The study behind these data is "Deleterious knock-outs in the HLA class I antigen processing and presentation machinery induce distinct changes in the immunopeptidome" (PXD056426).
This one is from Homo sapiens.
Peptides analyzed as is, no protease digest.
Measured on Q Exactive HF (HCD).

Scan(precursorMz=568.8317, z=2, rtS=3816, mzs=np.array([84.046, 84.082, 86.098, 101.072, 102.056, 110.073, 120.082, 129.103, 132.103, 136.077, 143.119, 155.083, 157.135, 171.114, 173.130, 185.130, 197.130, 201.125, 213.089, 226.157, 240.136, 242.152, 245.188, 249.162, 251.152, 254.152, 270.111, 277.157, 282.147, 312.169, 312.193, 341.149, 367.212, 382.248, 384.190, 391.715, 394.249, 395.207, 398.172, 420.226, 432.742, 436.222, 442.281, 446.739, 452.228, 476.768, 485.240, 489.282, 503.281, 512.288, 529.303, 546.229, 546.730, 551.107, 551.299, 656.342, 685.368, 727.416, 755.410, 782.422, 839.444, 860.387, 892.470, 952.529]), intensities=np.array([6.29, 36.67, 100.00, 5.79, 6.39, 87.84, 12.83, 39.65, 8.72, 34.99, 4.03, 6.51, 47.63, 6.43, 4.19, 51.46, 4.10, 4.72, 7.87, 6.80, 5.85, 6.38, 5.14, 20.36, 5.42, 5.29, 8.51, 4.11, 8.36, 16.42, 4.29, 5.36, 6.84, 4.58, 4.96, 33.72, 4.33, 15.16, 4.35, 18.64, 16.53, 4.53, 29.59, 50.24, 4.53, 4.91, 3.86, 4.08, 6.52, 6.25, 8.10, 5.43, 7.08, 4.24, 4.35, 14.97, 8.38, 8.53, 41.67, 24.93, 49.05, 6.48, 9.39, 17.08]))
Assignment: ALLGPDQPARV (confident, 99%)
PTMs: none
Theoretical neutral mass: 1135.6350 Da
Mass error: +12.2 ppm
Explained intensity: 41%
Source protein: Transcription factor HIVEP2 (HIVEP2, P31629)
Organism: Homo sapiens
Fragment matches: 84.046 immonium Q-NH3; 86.098 immonium L/I; 101.072 immonium Q; 157.135 a(2)+; 185.130 b(2)+; 270.111 int GPD; 277.157 y(5)-NH3++; 341.149 int PDQ; 391.715 y(7)++; 398.172 int GPDQ; 420.226 y(8)++; 442.281 y(4)+; 476.768 y(9)++; 685.368 y(6)+; 782.422 y(7)+; 839.444 y(8)+; 952.529 y(9)+